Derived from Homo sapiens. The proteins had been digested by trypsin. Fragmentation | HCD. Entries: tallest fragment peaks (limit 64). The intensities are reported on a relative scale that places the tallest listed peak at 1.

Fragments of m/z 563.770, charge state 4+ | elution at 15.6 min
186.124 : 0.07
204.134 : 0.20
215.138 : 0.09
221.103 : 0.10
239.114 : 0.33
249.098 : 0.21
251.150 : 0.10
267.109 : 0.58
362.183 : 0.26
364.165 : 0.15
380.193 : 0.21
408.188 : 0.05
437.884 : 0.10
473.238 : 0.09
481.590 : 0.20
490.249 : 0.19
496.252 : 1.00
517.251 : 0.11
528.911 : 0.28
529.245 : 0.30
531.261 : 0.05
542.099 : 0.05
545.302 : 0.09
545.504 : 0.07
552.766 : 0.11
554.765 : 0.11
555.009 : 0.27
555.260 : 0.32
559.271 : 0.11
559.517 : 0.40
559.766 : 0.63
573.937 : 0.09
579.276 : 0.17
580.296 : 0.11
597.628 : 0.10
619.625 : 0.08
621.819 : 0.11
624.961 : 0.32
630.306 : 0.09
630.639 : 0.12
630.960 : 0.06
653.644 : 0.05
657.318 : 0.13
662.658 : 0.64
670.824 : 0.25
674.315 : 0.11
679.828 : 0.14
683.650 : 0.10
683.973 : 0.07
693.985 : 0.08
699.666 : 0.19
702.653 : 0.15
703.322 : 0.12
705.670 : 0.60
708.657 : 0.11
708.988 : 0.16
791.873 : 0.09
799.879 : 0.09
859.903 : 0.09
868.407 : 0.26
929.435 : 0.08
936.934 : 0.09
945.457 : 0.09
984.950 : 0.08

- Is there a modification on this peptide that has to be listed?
  Reportable modification: yes; carbamidomethylation on C13 and carbamidomethylation on C16.

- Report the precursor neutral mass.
  First m/z − 1.00728, then × 4: 2251.051 Da.

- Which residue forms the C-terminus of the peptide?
  Lysine, i.e. K.

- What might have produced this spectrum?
  HEIHHTGERRYQC(+57.02)LAC(+57.02)GK (prob. 99%)

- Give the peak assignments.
  662.658 y16+++; 559.766 precursor-NH3++++ iso1; 705.670 y17+++; 267.109 b2+; 559.517 precursor-NH3++++; 239.114 a2+; 624.961 y15+++; 362.183 b3-H2O+; 868.407 y14++; 249.098 b2-H2O+; 380.193 b3+; 204.134 y2+; 579.276 y14+++; 702.653 b17+++; 364.165 y3+; 630.639 b15+++ iso1; 559.271 precursor-H2O++++; 517.251 b4+; 683.650 b16+++; 437.884 y10+++; 251.150 int(IH); 936.934 y15++; 859.903 y14-NH3++; 799.879 y13++; 630.306 b15+++; 186.124 y2-H2O+; 531.261 y5-NH3+

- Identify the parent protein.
  Transcriptional regulator Kaiso (ZBTB33, Q86T24), residues 540 to 557.

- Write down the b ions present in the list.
  b2, b3, b4, b15, b16 and b17.